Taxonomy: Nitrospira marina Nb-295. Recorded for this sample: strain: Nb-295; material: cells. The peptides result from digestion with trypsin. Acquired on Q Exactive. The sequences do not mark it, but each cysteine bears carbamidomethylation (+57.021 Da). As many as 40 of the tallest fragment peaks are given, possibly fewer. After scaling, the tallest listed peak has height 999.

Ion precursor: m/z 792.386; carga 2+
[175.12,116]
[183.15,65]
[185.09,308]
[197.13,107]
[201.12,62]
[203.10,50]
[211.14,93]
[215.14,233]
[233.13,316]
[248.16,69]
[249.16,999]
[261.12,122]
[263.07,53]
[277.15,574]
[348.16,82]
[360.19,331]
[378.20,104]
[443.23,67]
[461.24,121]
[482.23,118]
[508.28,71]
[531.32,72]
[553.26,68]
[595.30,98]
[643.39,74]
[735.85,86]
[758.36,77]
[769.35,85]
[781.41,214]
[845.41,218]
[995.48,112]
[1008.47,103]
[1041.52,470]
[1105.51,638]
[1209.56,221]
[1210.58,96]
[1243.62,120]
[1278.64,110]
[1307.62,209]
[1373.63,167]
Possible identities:
1) YLTTPYSYLSM[Oxidation]TK	99%
Modifications: oxidation on M11; Formula: C73H110N14O23S; Calculated monoisotopic mass: 1582.7589 Da; Share of listed intensity explained: 80%; Cleavages seen: 9 of 12; Precursor neutral mass: 1582.757 Da; Order not shown by the fragments: Y1-L2, S10-M11, T12-K13
Explained peaks:
| m/z | ion |
|---|---|
| 249.16 | a(2) |
| 1105.51 | y(9) |
| 277.15 | b(2) |
| 1041.52 | y(9)-CH4SO |
| 360.19 | b(3)-H2O |
| 233.13 | internal PY-CO |
| 185.09 | internal TT-H2O |
| 215.14 | internal LT |
| 845.41 | y(7) |
| 781.41 | y(7)-CH4SO |
| 1307.62 | y(11) |
| 261.12 | internal PY |
| 461.24 | b(4)-H2O |
| 1243.62 | y(11)-CH4SO |
| 482.23 | y(4) |
| 197.13 | internal LT-H2O |
| 378.20 | b(3) |
| 1008.47 | y(8) |
| 595.30 | y(5) |
| 348.16 | internal PYS |
| 758.36 | y(6) |
| 248.16 | y(2) |
| 553.26 | y(9)++ |
| 201.12 | internal LS |
| 203.10 | internal TT |